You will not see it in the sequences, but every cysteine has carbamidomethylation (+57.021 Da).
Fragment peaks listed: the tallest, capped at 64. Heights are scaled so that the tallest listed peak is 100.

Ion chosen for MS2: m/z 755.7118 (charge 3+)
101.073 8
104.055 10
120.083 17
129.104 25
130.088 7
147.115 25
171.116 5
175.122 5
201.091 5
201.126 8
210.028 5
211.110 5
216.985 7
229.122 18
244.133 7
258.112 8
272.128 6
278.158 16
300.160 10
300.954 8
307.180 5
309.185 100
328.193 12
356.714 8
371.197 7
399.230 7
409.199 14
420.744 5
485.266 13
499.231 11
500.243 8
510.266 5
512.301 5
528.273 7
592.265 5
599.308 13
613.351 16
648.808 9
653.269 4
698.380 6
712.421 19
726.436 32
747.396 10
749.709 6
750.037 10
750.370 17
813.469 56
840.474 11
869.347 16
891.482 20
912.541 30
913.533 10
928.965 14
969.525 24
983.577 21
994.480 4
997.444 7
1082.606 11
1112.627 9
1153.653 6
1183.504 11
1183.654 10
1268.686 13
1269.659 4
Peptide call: RAGINTVQELADKSEEDMMK
Chance of being right: 99%
Elemental formula: C92H157N27O35S2
Calculated mass: 2264.0777 Da
Precursor mass error: +15.8 ppm
Cleavages seen: 13 of 19
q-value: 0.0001
Protein: DNA-directed RNA polymerase subunit alpha (rpoA, A0A1D2KUK9)
Residues: 268-287
Residues the ladder does not order: R1-N5, S14-E15, E16-D17
Assigned peaks: immonium Q (101.073), immonium M (104.055), y1-H2O (129.104), y1-NH3 (130.088), y1 (147.115), y2 (278.158), internal LAD (300.160), b6++ (307.180), b7++ (356.714), internal QEL (371.197), y3 (409.199), b8++ (420.744), b9++ (485.266), y8++ (499.231), b5 (512.301), y10++ (592.265), b6 (613.351), y11++ (648.808), y5 (653.269), b7 (712.421), precursor-H2O+++ (749.709), precursor-NH3+++ (750.037), precursor-NH3+++ isotope (750.370), b8 (840.474), y7 (869.347), b17++ (928.965), b9 (969.525), b18++ (994.480), y8 (997.444), b10 (1082.606), b11 (1153.653), y10 (1183.504), b12 (1268.686)
Looks chimeric with: EVVAEAVSPAAAAAVR, 2+, precursor 755.92. Ions: y1 (175.122), b2 (229.122), b3 (328.193), b4 (399.230), b5 (528.273), b6 (599.308), b7 (698.380), y8 (726.436), y9 (813.469), y10 (912.541), y11 (983.577), y12 (1112.627), y13 (1183.654)

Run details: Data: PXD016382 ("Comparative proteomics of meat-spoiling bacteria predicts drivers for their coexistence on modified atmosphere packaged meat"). Five meat-spoiling bacteria (Brochothrix thermosphacta and four lactic acid bacteria of the genera Carnobacterium and Leuconostoc) were grown in a meat simulation medium under constant aeration with air, 100% N2, 30% CO2/70% O2 or 30% CO2/70% N2. The study asks how oxygen and carbon dioxide reshape each species' proteome, using label-free quantitative proteomics of exponential-phase cells from triplicate cultures. Sample conditions: material: bacterial cells; medium: meat simulation medium; time: exponential growth phase. Enzyme: trypsin. Instrument and fragmentation method: Q Exactive HF-X, HCD.